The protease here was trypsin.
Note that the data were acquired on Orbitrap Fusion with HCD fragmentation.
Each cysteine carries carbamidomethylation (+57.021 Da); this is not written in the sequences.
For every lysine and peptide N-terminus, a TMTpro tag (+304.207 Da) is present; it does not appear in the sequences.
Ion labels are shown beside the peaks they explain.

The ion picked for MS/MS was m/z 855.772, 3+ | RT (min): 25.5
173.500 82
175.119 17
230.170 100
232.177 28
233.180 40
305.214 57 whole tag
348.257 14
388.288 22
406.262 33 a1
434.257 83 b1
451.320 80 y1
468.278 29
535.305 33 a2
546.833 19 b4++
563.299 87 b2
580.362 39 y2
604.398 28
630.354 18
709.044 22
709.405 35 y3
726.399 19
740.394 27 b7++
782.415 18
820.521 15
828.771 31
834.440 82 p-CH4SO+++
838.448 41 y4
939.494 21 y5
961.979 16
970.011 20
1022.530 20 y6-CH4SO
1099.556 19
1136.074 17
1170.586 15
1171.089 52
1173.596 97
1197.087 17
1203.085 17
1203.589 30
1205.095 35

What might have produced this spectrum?
EEPKEEEM(ox)TEEEK
How sure: 0.99